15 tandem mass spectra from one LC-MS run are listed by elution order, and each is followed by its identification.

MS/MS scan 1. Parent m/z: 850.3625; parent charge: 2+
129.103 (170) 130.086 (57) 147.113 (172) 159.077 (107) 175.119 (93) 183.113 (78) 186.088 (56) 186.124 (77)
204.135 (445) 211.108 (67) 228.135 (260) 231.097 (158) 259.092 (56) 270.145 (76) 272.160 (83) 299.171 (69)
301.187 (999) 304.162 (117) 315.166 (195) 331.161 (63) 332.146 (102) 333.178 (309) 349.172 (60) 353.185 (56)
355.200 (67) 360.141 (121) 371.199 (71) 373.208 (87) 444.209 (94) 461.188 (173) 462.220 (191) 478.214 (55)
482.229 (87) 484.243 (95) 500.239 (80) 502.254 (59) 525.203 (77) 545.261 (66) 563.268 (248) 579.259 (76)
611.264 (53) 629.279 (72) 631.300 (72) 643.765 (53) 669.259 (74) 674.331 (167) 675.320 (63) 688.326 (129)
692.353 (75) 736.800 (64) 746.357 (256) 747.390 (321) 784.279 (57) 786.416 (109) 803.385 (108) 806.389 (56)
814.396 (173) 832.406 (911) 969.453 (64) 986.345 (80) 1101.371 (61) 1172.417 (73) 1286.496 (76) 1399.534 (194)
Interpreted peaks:
- 129.103: y1-H2O
- 130.086: y1-NH3
- 147.113: y1
- 186.124: y2-H2O
- 204.135: y2
- 211.108: b2-NH3
- 228.135: b2
- 299.171: b3
- 301.187: y3
- 631.300: y6
- 643.765: y13++
- 688.326: y7
- 736.800: y15++
- 1399.534: b14
Best hit: LNADSDDGSHGSQDPGK
Assignment confidence: very high, 99%

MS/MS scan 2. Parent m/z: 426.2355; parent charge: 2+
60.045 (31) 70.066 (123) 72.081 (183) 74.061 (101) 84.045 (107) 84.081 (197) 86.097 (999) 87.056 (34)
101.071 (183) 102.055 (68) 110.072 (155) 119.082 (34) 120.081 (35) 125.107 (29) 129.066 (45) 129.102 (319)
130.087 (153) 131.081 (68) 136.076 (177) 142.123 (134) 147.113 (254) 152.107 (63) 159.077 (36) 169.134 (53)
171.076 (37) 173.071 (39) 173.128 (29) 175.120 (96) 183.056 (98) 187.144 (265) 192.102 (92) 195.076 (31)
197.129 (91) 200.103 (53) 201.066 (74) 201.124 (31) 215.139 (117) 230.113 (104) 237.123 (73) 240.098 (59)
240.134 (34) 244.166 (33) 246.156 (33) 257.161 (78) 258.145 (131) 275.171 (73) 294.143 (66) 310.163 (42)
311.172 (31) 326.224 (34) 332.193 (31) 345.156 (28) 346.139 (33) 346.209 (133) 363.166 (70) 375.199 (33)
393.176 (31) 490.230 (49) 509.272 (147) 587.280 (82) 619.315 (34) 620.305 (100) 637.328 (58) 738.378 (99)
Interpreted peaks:
- 74.061: immonium T
- 84.045: immonium Q-NH3
- 84.081: immonium K-NH3
- 86.097: immonium L/I
- 101.071: immonium Q
- 129.102: y1-H2O
- 130.087: y1-NH3
- 136.076: immonium Y
- 147.113: y1
- 187.144: a2
- 197.129: b2-H2O
- 200.103: AQ internal
- 215.139: b2
- 230.113: TQ internal
- 257.161: y2-H2O
- 258.145: y2-NH3
- 275.171: y2
- 346.209: y3
- 363.166: QYA internal
- 393.176: TQY internal
- 509.272: y4
- 620.305: y5-NH3
- 637.328: y5
- 738.378: y6
Best hit: LTQYAQK
Assignment confidence: very high, 99%

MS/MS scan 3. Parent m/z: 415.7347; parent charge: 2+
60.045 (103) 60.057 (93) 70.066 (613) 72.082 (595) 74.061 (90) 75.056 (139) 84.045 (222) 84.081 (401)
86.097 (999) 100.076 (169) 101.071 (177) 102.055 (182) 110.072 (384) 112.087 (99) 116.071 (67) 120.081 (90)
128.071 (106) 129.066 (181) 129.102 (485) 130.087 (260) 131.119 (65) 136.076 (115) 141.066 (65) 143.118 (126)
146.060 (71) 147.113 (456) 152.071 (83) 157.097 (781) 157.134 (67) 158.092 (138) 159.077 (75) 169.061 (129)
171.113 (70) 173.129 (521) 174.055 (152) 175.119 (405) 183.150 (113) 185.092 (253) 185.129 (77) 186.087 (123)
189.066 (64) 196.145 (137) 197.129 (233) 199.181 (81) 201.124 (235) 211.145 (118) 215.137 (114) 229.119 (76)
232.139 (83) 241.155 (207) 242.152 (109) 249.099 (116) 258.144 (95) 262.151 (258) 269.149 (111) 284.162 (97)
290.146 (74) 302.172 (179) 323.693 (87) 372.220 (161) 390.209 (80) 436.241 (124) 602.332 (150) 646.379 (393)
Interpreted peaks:
- 60.045: a1
- 70.066: immonium P
- 74.061: immonium T
- 84.081: immonium K-NH3
- 86.097: immonium L/I
- 129.102: y1-H2O
- 130.087: y1-NH3
- 147.113: y1
- 157.097: a2
- 185.092: b2
- 284.162: LTS-H2O internal
- 302.172: LTS internal
- 323.693: y6++
- 372.220: y7++
- 436.241: y4
- 646.379: y6
Best hit: SPPLTSTK
Assignment confidence: high, 95%

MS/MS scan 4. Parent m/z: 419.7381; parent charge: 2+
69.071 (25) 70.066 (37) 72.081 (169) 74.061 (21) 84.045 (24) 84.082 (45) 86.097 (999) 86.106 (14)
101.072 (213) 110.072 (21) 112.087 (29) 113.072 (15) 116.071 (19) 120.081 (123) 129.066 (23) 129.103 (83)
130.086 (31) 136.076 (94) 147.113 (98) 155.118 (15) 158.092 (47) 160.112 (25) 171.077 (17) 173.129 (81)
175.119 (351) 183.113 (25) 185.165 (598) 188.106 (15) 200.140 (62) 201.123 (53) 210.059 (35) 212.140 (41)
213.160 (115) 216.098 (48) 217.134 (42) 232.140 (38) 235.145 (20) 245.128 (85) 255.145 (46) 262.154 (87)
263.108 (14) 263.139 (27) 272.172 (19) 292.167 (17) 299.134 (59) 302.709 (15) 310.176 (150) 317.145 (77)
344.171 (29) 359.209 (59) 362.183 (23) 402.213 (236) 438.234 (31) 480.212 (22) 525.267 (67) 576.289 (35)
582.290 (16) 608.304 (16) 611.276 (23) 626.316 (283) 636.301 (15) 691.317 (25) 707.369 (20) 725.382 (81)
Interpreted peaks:
- 72.081: immonium V
- 74.061: immonium T
- 84.045: immonium Q-NH3
- 84.082: immonium K-NH3
- 86.097: immonium L/I
- 101.072: immonium Q
- 129.103: y1-H2O
- 130.086: y1-NH3
- 136.076: immonium Y
- 147.113: y1
- 173.129: VT-CO internal
- 183.113: VT-H2O internal
- 185.165: a2
- 201.123: VT internal
- 213.160: b2
- 216.098: SQ internal
- 263.139: y4++
- 292.167: y2-H2O
- 299.134: TSQ-H2O internal
- 310.176: y2
- 317.145: TSQ internal
- 438.234: y3
- 480.212: TSQY internal
- 525.267: y4
- 608.304: y5-H2O
- 626.316: y5
- 707.369: y6-H2O
- 725.382: y6
Best hit: IVTSQYK
Assignment confidence: very high, 99%

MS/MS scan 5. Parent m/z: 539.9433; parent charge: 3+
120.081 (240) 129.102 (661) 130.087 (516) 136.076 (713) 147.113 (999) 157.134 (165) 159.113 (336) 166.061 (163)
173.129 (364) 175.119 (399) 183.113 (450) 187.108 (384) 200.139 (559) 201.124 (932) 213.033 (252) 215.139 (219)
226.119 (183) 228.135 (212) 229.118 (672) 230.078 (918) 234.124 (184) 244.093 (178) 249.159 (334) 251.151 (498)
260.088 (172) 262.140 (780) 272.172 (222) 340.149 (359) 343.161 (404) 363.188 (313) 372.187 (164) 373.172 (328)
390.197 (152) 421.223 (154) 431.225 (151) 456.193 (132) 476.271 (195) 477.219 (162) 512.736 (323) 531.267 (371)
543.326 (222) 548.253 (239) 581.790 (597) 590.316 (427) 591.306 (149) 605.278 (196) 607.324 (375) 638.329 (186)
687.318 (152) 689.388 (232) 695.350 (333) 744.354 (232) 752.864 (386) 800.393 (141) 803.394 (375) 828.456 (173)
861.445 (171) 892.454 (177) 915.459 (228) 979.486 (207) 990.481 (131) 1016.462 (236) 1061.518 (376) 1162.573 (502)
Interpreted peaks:
- 129.102: y1-H2O
- 130.087: y1-NH3
- 147.113: y1
- 201.124: a2
- 229.118: b2
- 262.140: y2
- 343.161: b3
- 363.188: y3
- 431.225: y7++
- 476.271: y4
- 531.267: y9++
- 581.790: y10++
- 591.306: y5
- 638.329: y11++
- 695.350: y12++
- 744.354: y13-NH3++
- 752.864: y13++
- 861.445: y7
- 990.481: y8
- 1061.518: y9
- 1162.573: y10
Best hit: IDNLTAENRDLTDK
Assignment confidence: very high, 99%

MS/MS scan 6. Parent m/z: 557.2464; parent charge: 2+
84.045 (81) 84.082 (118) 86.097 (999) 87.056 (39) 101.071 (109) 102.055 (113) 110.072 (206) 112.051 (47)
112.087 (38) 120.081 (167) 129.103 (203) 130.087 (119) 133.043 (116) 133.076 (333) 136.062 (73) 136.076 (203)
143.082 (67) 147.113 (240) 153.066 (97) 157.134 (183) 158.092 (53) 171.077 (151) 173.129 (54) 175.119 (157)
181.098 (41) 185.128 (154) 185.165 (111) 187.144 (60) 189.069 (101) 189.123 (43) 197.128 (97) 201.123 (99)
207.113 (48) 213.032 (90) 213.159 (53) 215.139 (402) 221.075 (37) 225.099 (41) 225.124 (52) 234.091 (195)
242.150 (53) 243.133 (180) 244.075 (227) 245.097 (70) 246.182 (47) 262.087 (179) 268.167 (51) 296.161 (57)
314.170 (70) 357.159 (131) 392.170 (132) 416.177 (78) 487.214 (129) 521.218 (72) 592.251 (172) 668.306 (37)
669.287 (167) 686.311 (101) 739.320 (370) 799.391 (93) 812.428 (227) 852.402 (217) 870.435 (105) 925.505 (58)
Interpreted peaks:
- 84.045: immonium E-H2O
- 86.097: immonium L/I
- 102.055: immonium E
- 112.087: immonium R-NH3
- 120.081: immonium F
- 133.043: a1
- 158.092: y1-NH3
- 175.119: y1
- 234.091: a2
- 244.075: b2-H2O
- 262.087: b2
- 357.159: b3-H2O
- 392.170: y3
- 521.218: y4
- 592.251: y5
- 739.320: y6
- 852.402: y7
Best hit: C[+57.0215]TIFAEGC[+57.0215]R
Assignment confidence: very high, 99%

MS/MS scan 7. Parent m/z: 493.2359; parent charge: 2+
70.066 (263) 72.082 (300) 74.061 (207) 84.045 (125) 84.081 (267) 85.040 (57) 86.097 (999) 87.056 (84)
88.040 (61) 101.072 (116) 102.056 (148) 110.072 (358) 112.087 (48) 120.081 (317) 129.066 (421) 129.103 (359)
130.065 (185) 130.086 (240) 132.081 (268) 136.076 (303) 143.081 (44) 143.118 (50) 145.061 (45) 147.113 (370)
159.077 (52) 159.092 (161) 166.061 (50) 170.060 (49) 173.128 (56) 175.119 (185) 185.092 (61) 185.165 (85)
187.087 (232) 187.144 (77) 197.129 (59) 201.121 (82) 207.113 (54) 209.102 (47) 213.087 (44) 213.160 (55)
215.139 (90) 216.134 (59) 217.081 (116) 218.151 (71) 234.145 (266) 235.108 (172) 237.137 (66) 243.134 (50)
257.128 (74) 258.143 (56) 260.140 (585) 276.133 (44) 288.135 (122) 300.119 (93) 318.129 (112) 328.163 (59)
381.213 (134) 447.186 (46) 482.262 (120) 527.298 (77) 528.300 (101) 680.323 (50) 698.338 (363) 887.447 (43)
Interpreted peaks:
- 74.061: a1
- 84.045: immonium E-H2O
- 84.081: immonium K-NH3
- 102.056: immonium E
- 120.081: immonium F
- 129.103: y1-H2O
- 130.086: y1-NH3
- 147.113: y1
- 159.092: immonium W
- 216.134: y2-H2O
- 234.145: y2
- 260.140: a2
- 288.135: b2
- 300.119: SET-H2O internal
- 318.129: SET internal
- 381.213: y3
- 482.262: y4
- 680.323: y6-H2O
- 698.338: y6
Best hit: TWSETFSK
Assignment confidence: very high, 99%

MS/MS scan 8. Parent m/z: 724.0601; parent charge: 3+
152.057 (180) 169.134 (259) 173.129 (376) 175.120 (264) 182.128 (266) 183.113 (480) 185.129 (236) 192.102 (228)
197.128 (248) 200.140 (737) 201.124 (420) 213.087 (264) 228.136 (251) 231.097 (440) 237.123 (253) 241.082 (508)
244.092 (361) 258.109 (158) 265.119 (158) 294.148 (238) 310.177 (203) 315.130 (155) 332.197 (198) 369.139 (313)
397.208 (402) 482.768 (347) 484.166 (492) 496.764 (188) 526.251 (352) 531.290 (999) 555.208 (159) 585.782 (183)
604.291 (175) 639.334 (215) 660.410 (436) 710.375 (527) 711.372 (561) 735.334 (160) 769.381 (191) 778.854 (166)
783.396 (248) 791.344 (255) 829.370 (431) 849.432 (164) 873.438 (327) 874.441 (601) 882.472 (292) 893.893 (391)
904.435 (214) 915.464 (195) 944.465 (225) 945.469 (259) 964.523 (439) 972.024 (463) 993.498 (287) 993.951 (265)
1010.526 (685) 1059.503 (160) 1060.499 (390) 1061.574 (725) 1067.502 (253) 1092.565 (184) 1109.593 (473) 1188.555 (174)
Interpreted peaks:
- 200.140: a2
- 228.136: b2
- 482.768: y8++
- 496.764: b9-H2O++
- 531.290: y9++
- 849.432: b15++
- 964.523: y8
- 972.024: y17++
- 993.498: b9-NH3
- 1010.526: b9
- 1061.574: y9
- 1092.565: b10-NH3
- 1109.593: b10
Best hit: QVPARVETEVPPEHQNLVK
Assignment confidence: high, 90%
Likely co-fragmented peptide: EEQDAYAIESYK, 2+, precursor 723.33. Ions: y2 310.177, y3 397.208, y4 526.251, y5 639.334, y6 710.375, y7 873.438, y9 1059.503

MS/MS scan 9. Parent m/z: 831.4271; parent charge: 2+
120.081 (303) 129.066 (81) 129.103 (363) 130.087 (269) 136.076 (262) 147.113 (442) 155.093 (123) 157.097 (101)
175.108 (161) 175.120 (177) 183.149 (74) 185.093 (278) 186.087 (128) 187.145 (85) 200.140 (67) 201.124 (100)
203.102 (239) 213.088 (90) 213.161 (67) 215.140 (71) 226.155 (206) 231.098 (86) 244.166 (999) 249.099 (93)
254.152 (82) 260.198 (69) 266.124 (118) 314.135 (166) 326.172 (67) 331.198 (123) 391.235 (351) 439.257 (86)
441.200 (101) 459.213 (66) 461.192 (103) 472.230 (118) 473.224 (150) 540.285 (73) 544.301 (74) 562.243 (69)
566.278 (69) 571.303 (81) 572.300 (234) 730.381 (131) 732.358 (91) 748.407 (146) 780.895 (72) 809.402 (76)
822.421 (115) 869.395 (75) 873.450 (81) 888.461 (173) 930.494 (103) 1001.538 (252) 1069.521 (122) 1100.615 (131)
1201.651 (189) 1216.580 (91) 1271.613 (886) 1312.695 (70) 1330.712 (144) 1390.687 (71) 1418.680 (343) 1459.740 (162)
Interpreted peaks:
- 120.081: immonium F
- 129.103: y1-H2O
- 130.087: y1-NH3
- 147.113: y1
- 175.108: a2
- 185.093: b2-H2O
- 201.124: TV internal
- 203.102: b2
- 213.088: TE-H2O internal
- 213.161: VI internal
- 226.155: y2-H2O
- 231.098: TE internal
- 244.166: y2
- 314.135: b3-H2O
- 391.235: y3
- 459.213: EETV internal
- 461.192: b4
- 562.243: b5
- 730.381: y12++
- 732.358: y6
- 780.895: y13++
- 822.421: p-H2O++
- 888.461: y7
- 930.494: b8
- 1001.538: y8
- 1100.615: y9
- 1201.651: y10
- 1271.613: b11
- 1312.695: y11-H2O
- 1330.712: y11
- 1390.687: a12
- 1418.680: b12
- 1459.740: y12
Best hit: TTEETVIRPEDFPK
Assignment confidence: very high, 99%

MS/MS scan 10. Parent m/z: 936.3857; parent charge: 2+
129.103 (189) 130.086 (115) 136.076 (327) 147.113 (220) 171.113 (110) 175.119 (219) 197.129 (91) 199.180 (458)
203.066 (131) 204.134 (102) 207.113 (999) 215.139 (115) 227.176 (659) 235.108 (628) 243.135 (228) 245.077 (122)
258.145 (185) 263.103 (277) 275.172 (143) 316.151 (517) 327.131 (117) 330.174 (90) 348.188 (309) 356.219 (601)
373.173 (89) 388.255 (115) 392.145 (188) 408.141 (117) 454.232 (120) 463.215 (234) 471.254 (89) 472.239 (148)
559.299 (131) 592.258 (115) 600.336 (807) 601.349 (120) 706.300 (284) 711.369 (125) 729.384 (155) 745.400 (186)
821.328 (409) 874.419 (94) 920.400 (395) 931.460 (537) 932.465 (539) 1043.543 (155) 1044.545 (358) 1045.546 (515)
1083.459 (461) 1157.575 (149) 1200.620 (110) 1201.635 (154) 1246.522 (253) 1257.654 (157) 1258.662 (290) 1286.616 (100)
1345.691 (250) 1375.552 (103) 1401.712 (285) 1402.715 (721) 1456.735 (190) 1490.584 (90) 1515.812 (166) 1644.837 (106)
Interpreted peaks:
- 129.103: y1-H2O
- 130.086: y1-NH3
- 136.076: immonium Y
- 147.113: y1
- 204.134: y2
- 207.113: a2
- 235.108: b2
- 330.174: y4-H2O
- 348.188: y4
- 392.145: FDE internal
- 408.141: DEY internal
- 463.215: y5
- 592.258: y6
- 706.300: y7
- 821.328: y8
- 920.400: y9
- 1083.459: y10
- 1246.522: y11
- 1490.584: y13
Best hit: SFFDEYYVDNEDGSGK
Assignment confidence: very high, 99%
Likely co-fragmented peptide: ILEIGSGGVIGESVQQQR, 2+, precursor 935.51. Ions: y1 175.119, b2 227.176, b3 356.219, y4 559.299, y6 745.400, y8 931.460, y9 1044.545, y12 1257.654, y14 1401.712

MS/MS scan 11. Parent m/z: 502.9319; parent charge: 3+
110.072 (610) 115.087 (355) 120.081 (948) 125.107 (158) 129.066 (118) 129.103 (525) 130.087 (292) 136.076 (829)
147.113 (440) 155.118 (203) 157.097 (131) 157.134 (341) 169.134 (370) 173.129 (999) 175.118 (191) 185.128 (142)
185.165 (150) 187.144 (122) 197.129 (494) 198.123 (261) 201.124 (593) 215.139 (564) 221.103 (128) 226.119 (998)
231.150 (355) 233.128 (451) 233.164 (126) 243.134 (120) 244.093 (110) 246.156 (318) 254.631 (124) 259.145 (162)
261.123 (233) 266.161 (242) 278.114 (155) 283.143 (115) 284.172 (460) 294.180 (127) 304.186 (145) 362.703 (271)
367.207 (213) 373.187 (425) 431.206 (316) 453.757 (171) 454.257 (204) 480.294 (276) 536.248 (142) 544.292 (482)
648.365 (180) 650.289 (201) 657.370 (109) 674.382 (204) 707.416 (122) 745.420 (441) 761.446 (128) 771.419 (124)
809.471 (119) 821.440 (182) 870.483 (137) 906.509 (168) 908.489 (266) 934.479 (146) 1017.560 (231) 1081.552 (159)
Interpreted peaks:
- 110.072: immonium H
- 120.081: immonium F
- 129.103: y1-H2O
- 130.087: y1-NH3
- 136.076: immonium Y
- 147.113: y1
- 173.129: a2
- 201.124: b2
- 266.161: y2-H2O
- 284.172: y2
- 367.207: y3-CH4SO
- 373.187: PQF internal
- 431.206: y3
- 480.294: y4-CH4SO
- 536.248: PQFY internal
- 544.292: y4
- 650.289: PQFYN internal
- 657.370: y5
- 707.416: y6-CH4SO
- 771.419: y6
- 870.483: y7-CH4SO
- 934.479: y7
- 1081.552: y8
Best hit: LSPQFYNILM[+15.9949]HK
Assignment confidence: very high, 99%

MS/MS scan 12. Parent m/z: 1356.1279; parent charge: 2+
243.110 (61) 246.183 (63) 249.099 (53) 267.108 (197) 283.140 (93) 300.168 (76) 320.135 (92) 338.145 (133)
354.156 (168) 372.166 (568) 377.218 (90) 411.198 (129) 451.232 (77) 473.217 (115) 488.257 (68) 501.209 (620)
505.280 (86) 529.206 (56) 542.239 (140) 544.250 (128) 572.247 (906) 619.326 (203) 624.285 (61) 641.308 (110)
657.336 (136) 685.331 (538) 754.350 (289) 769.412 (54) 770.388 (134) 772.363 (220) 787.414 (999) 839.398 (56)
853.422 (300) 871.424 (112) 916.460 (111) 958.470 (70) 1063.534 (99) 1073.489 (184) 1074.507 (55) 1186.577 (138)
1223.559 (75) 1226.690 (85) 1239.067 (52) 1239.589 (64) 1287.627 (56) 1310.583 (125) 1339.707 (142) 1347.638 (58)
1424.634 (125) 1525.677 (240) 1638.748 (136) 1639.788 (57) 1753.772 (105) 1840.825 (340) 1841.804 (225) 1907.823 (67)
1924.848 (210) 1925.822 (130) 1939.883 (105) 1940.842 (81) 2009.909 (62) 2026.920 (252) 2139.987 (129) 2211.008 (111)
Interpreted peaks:
- 243.110: NQ internal
- 246.183: y2
- 249.099: HE-H2O internal
- 267.108: HE internal
- 283.140: PAN internal
- 320.135: HEA-H2O internal
- 338.145: HEA internal
- 354.156: b3-H2O
- 372.166: b3
- 377.218: y3
- 411.198: PANQ internal
- 451.232: HEAL internal
- 473.217: a4
- 488.257: y4-NH3
- 501.209: b4
- 505.280: y4
- 542.239: PANQM internal
- 544.250: a5
- 572.247: b5
- 619.326: y5
- 641.308: PANQMV internal
- 657.336: a6
- 685.331: b6
- 754.350: b7-H2O
- 770.388: y7-NH3
- 772.363: b7
- 787.414: y7
- 853.422: b8-H2O
- 871.424: b8
- 916.460: y8
- 958.470: b9
- 1063.534: y9
- 1073.489: b10
- 1186.577: b11
- 1223.559: y10
- 1239.067: y22++
- 1287.627: b12
- 1310.583: y11
- 1347.638: p-NH3++
- 1424.634: y12
- 1525.677: y13
- 1638.748: y14
- 1753.772: y15
- 1840.825: y16
- 1907.823: b17-NH3
- 1924.848: b17
- 1939.883: y17
- 2009.909: y18-NH3
- 2026.920: y18
- 2139.987: y19
- 2211.008: y20
Best hit: AYHEALSVSDITNSC[+57.0215]FEPANQMVK
Assignment confidence: very high, 99%

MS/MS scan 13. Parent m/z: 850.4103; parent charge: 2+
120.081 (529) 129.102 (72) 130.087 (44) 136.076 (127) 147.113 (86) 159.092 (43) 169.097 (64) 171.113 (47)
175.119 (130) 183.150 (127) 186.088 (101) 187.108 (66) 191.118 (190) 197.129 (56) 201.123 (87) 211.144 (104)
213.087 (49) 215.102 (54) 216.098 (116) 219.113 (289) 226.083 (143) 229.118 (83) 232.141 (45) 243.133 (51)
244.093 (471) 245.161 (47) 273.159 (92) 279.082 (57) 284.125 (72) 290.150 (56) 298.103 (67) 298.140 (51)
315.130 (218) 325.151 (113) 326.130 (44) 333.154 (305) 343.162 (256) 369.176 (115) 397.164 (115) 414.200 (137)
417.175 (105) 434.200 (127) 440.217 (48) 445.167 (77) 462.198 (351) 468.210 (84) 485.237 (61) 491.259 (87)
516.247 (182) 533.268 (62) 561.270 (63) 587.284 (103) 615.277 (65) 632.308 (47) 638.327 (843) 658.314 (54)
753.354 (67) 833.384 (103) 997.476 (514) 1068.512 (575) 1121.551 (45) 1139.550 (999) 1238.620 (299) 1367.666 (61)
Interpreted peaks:
- 120.081: immonium F
- 171.113: VA internal
- 175.119: y1
- 186.088: AN internal
- 191.118: a2
- 201.123: EV-CO internal
- 213.087: PD internal
- 216.098: NE-CO internal
- 219.113: b2
- 226.083: NE-H2O internal
- 229.118: EV internal
- 232.141: y2
- 244.093: NE internal
- 290.150: AAF internal
- 315.130: ANE internal
- 325.151: NEV-H2O internal
- 333.154: b3
- 343.162: NEV internal
- 414.200: ANEV internal
- 417.175: PDFG internal
- 462.198: b4
- 491.259: y5
- 561.270: b5
- 615.277: b6-NH3
- 632.308: b6
- 638.327: y6
- 753.354: y7
- 833.384: b8-NH3
- 997.476: y9
- 1068.512: y10
- 1139.550: y11
- 1238.620: y12
- 1367.666: y13
Best hit: FANEVAAFPDFGTTGR
Assignment confidence: very high, 99%

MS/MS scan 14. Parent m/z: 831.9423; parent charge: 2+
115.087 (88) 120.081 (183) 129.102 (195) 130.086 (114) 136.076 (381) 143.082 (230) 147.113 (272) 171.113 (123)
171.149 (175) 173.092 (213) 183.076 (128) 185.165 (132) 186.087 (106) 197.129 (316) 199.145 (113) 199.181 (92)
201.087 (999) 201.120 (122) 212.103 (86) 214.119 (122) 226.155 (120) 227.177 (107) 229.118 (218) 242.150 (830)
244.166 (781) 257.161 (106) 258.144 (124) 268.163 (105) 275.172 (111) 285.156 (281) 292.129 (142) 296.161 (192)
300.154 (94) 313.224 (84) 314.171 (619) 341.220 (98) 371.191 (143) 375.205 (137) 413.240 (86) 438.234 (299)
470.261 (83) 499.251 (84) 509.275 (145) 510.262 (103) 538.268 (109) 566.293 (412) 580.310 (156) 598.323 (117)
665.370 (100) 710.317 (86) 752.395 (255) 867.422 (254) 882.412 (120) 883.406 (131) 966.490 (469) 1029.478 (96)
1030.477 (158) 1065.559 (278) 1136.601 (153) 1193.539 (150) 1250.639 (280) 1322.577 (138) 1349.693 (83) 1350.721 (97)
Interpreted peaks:
- 129.102: y1-H2O
- 130.086: y1-NH3
- 136.076: immonium Y
- 147.113: y1
- 171.113: AV internal
- 171.149: VV-CO internal
- 173.092: a2
- 183.076: b2-H2O
- 186.087: NA internal
- 199.145: VV internal
- 201.087: b2
- 214.119: VN internal
- 257.161: y2-H2O
- 258.144: y2-NH3
- 275.172: y2
- 285.156: VNA internal
- 292.129: YQ internal
- 296.161: b3-H2O
- 314.171: b3
- 413.240: b4
- 438.234: y3
- 509.275: y4
- 566.293: y5
- 580.310: b6-H2O
- 598.323: b6
- 752.395: y7
- 867.422: y8
- 966.490: y9
- 1065.559: y10
- 1136.601: y11
- 1250.639: y12
Best hit: EALVNAVVDSVGAYQK
Assignment confidence: very high, 99%
Likely co-fragmented peptide: AAVVEYFTAGDYMPK, 2+, precursor 831.40. Ions: b2 143.082, b3 242.150, y2 244.166, b4 341.220, y3 375.205, b5 470.261, y4 538.268, y6 710.317, y9 1029.478

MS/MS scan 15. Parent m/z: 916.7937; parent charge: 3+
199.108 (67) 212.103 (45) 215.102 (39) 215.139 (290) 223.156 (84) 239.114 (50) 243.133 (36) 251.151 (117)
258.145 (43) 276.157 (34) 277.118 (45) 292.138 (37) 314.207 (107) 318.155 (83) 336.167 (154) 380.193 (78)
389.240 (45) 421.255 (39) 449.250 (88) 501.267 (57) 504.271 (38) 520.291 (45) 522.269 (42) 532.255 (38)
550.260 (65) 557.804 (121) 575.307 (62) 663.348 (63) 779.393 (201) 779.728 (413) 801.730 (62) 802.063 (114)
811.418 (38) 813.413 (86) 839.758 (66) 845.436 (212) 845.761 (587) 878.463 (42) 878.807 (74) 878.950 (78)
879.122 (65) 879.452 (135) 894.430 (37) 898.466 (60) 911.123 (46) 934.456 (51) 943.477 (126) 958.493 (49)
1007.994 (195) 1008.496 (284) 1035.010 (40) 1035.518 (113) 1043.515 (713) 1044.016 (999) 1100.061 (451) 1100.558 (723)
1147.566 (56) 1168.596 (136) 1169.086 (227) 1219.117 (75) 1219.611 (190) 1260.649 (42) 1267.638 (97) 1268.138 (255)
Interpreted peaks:
- 215.102: b2
- 258.145: SIG internal
- 318.155: PTH-H2O internal
- 336.167: PTH internal
- 449.250: PTHL internal
- 520.291: PTHLA internal
- 522.269: a5
- 532.255: b5-H2O
- 550.260: b5
- 557.804: y9++
- 663.348: b6
- 878.950: y15++
- 879.452: y15++ iso1
- 911.123: p-NH3+++
- 934.456: y16-H2O++
- 943.477: y16++
- 958.493: y8
- 1007.994: y17++
- 1008.496: y17++ iso1
- 1035.010: y18-NH3++
- 1043.515: y18++
- 1044.016: y18++ iso1
- 1100.061: y19++
- 1100.558: y19++ iso1
- 1168.596: y20++
- 1219.117: y21++
- 1219.611: y21++ iso1
- 1267.638: y22++
- 1268.138: y22++ iso1
Best hit: DVPTHLAEETQQGLDRYYLSSIGR
Assignment confidence: high, 90%

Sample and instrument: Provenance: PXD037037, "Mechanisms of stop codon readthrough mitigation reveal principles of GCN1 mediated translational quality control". The study covers Caenorhabditis elegans and Homo sapiens. Enzymatic digestion was performed using trypsin. The measurements used Q Exactive HF as the mass spectrometer and HCD for fragmentation.